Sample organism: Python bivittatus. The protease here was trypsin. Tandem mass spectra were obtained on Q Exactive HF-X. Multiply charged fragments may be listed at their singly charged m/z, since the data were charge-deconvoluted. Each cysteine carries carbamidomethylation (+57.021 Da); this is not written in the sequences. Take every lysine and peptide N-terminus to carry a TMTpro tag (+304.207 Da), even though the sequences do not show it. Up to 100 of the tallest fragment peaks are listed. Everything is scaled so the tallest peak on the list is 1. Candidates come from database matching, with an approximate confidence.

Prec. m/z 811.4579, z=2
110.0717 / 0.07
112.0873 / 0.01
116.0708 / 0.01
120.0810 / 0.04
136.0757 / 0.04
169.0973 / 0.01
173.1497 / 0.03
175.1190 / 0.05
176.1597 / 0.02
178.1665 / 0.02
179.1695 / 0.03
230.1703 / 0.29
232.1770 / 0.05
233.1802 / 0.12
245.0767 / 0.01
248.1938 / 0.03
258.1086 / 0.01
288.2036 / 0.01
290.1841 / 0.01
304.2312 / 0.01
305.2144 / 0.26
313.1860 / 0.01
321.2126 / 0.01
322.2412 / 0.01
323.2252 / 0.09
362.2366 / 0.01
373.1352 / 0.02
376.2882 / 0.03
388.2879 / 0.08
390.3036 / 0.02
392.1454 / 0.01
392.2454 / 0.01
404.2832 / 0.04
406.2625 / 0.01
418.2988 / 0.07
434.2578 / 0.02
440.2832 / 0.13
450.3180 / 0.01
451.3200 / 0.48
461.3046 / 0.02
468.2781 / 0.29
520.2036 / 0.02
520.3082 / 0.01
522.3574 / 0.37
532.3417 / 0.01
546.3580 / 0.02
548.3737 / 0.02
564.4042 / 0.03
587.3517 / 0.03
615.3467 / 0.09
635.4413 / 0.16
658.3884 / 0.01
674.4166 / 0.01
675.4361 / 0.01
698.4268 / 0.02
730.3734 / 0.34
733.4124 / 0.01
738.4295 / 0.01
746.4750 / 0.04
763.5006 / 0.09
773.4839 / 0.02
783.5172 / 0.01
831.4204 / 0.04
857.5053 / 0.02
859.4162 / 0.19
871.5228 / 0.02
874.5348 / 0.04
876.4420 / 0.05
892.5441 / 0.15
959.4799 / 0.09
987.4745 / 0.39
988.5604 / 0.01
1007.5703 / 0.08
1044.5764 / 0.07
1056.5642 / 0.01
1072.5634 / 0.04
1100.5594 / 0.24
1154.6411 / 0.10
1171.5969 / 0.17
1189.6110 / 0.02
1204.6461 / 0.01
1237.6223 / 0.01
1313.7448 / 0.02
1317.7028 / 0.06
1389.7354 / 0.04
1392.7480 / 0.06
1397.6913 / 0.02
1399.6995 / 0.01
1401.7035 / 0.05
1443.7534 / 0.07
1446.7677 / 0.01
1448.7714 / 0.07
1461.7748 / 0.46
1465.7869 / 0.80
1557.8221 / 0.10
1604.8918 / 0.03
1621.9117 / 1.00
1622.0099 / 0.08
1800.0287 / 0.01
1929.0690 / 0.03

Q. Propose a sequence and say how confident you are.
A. YFDEQIAK (confidence 99%)

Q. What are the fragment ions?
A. y1 at 451.3200 | y2 at 522.3574 | y3 at 635.4413 | y4 at 763.5006 | y5 at 892.5441 | y6 at 1007.5703 | y7 at 1154.6411 | b1 at 468.2781 | b2 at 615.3467 | b3 at 730.3734 | b4 at 859.4162 | b5 at 987.4745 | b6 at 1100.5594 | b7 at 1171.5969 | y4-NH3 at 746.4750 | y5-H2O at 874.5348 | a1 at 440.2832 | a2 at 587.3517 | a4 at 831.4204 | a5 at 959.4799 | a6 at 1072.5634 | precursor at 1621.9117 | internal DE at 245.0767 | internal EQ at 258.1086 | internal QIA at 313.1860 | internal DEQ at 373.1352 | internal FDE at 392.1454 | internal FDEQ at 520.2036 | F immonium at 120.0810 | Y immonium at 136.0757 | tag ion at 305.2144

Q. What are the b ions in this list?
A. b1, b2, b3, b4, b5, b6 and b7.

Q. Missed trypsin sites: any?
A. Count: 0.